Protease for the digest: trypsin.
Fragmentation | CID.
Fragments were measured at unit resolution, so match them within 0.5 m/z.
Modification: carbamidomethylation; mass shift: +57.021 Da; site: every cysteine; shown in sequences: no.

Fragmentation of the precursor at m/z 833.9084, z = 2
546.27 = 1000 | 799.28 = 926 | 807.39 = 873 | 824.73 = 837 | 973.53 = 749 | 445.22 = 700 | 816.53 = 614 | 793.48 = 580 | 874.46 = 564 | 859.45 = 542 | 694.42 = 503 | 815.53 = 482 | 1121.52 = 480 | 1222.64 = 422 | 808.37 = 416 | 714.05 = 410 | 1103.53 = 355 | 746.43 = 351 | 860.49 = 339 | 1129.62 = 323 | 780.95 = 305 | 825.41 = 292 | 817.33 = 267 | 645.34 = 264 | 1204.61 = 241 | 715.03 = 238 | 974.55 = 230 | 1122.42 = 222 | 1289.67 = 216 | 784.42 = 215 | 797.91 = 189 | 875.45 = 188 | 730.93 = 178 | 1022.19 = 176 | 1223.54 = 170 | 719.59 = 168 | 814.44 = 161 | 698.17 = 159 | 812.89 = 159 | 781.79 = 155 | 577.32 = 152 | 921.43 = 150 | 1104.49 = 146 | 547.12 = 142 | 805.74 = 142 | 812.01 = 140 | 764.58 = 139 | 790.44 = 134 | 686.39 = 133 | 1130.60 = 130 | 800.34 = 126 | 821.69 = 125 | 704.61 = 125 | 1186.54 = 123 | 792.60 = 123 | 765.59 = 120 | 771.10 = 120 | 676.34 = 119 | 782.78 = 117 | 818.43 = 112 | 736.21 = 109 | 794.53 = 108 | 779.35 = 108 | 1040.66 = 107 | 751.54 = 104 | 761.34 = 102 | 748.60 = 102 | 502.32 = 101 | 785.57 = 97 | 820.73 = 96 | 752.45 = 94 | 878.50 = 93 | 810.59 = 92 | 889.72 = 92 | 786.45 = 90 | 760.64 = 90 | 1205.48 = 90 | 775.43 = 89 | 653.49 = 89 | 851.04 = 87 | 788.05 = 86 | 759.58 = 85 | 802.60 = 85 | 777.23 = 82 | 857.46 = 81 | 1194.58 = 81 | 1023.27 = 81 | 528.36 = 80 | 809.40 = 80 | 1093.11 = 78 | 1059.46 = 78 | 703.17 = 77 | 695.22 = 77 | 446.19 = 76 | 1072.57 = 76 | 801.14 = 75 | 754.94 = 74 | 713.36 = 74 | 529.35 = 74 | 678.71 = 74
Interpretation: YDVCGVVQTVTPNSK (0.99)
PTMs: only the fixed ones
Elemental formula: C71H115N19O25S
Monoisotopic mass: 1665.8032 Da
Mass error: -0.6 ppm
Matched intensity: 43%
Backbone bonds with an ion: 9 of 14
Precursor neutral mass: 1665.802 Da
Residues the ladder does not order: Y1-V3, P12-K15
Matched peaks:
445.22 → y4
446.19 → y4 iso1
546.27 → y5
547.12 → y5 iso1
645.34 → y6
676.34 → b6-H2O
694.42 → b6
695.22 → b6 iso1
746.43 → y7
793.48 → b7
794.53 → b7 iso1
824.73 → precursor-H2O^2
857.46 → y8-NH3
874.46 → y8
875.45 → y8 iso1
921.43 → b8
973.53 → y9
974.55 → y9 iso1
1072.57 → y10
1103.53 → b10-H2O
1121.52 → b10
1122.42 → b10 iso1
1129.62 → y11
1130.60 → y11 iso1
1204.61 → b11-H2O
1205.48 → b11-H2O iso1
1222.64 → b11
1223.54 → b11 iso1
1289.67 → y12